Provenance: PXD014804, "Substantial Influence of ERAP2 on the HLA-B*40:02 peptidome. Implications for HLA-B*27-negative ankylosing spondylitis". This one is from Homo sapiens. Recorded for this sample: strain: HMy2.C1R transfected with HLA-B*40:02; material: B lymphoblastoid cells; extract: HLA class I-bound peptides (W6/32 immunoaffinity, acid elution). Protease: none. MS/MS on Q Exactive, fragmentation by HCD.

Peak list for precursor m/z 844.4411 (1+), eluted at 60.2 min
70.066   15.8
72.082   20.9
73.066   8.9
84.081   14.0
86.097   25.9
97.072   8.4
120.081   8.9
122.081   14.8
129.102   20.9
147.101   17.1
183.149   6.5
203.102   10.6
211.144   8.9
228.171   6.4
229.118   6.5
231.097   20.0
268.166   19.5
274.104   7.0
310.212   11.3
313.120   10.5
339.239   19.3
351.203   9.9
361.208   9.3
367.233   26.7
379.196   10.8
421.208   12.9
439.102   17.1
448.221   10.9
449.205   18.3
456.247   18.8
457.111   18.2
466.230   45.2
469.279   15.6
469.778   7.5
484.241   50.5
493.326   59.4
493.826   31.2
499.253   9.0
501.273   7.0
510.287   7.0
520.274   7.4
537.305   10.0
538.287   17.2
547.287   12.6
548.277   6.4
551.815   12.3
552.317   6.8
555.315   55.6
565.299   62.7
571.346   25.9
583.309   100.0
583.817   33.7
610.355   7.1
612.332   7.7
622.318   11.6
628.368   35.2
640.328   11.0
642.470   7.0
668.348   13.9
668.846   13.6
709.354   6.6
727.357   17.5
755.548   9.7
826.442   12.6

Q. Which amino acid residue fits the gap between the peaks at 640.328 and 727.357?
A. The spacing comes out at 87.029. That corresponds to serine (S), residue mass 87.032.

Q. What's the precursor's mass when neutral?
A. The m/z less the proton mass (1.00728), all multiplied by 1, is 843.434 Da.

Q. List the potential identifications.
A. SEGPLVGSV
How sure: 99%
Next best: none found

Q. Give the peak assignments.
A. 70.066 Imm-P, 72.082 Imm-V, 86.097 Imm-L/I, 268.166 internal GPL, 274.104 b3, 310.212 internal PLV, 361.208 y4, 367.233 internal GPLV, 456.247 a5, 466.230 b5-H2O, 484.241 b5, 555.315 a6, 565.299 b6-H2O, 571.346 y6, 583.309 b6, 610.355 y7-H2O, 612.332 a7, 622.318 b7-H2O, 628.368 y7, 640.328 b7, 709.354 b8-H2O, 727.357 b8